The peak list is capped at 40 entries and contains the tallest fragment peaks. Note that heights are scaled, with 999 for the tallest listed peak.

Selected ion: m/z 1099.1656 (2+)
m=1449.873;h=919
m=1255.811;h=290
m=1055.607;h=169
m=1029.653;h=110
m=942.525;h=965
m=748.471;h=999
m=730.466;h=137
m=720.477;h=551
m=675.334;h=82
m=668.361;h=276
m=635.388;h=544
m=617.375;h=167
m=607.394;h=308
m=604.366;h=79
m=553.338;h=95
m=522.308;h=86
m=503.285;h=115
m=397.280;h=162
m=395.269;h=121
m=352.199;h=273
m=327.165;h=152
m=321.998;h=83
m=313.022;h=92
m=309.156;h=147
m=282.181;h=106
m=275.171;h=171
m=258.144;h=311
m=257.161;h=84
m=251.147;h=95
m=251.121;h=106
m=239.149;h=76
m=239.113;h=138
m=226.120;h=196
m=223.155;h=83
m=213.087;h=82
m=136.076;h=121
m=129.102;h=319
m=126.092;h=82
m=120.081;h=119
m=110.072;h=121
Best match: [Acetyl]-LLKTHLPLALLPQTLLDQK
Confidence: 90%
PTMs: acetylation on the N-terminus | Formula: C103H177N25O27 | Observed mass: 2196.317 Da
Assigned peaks:
m=1449.873;h=919 "y13"
m=1255.811;h=290 "b11"
m=1055.607;h=169 "y9"
m=1029.653;h=110 "b9"
m=942.525;h=965 "y8"
m=748.471;h=999 "b6"
m=730.466;h=137 "b6-H2O"
m=720.477;h=551 "a6"
m=675.334;h=82 "?"
m=668.361;h=276 "internal PQTLLD"
m=635.388;h=544 "b5"
m=617.375;h=167 "b5-H2O"
m=607.394;h=308 "a5"
m=604.366;h=79 "?"
m=553.338;h=95 "internal PQTLL"
m=522.308;h=86 "?"
m=503.285;h=115 "y4"
m=397.280;h=162 "b3"
m=395.269;h=121 "?"
m=352.199;h=273 "internal THL"
m=327.165;h=152 "internal PQT"
m=321.998;h=83 "?"
m=313.022;h=92 "?"
m=309.156;h=147 "internal PQT-H2O"
m=282.181;h=106 "internal PLA"
m=275.171;h=171 "y2"
m=258.144;h=311 "y2-NH3"
m=257.161;h=84 "y2-H2O"
m=251.147;h=95 "?"
m=251.121;h=106 "?"
m=239.149;h=76 "?"
m=239.113;h=138 "internal TH"
m=226.120;h=196 "internal PQ"
m=223.155;h=83 "?"
m=213.087;h=82 "?"
m=136.076;h=121 "?"
m=129.102;h=319 "y1-H2O"
m=126.092;h=82 "?"
m=120.081;h=119 "?"
m=110.072;h=121 "H immonium"

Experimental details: The sample originates from Homo sapiens. Cleaved with trypsin. Dissociation method: HCD.